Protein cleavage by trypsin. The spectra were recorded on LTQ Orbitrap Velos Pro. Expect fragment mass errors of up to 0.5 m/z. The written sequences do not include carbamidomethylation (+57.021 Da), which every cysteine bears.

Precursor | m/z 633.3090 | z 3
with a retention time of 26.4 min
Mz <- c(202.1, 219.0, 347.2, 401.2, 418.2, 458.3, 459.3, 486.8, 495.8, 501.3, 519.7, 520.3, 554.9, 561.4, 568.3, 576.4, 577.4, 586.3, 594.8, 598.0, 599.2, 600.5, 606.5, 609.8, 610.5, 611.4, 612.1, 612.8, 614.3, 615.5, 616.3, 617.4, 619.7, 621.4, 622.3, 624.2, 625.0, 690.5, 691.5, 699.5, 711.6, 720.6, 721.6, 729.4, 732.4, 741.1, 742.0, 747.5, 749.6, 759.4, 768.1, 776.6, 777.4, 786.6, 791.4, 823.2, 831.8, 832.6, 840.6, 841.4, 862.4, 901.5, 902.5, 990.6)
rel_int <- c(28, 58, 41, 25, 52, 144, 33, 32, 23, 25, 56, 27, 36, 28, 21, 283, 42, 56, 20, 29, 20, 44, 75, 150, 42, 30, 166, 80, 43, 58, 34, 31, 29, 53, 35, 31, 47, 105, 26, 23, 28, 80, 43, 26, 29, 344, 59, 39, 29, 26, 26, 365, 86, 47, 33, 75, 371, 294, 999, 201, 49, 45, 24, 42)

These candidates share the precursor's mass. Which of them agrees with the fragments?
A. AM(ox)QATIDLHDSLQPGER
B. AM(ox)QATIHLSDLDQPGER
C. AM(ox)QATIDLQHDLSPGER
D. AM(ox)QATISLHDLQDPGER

AM(ox)QATIDLHDSLQPGER, listed as A.

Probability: 0.99
Peak assignments:
458.3,y4
586.3,y5
699.5,y6
786.6,y7
901.5,y8
576.4,y10^2
690.5,y12^2
741.1,y13^2
776.6,y14^2
840.6,y15^2
609.8,y16^3
219.0,b2
347.2,b3
418.2,b4
747.5,b7
600.5,b11^2
401.2,b4-NH3
729.4,b7-H2O
831.8,y15-H2O^2 or y15-NH3^2
459.3,y4 isotope
902.5,y8 isotope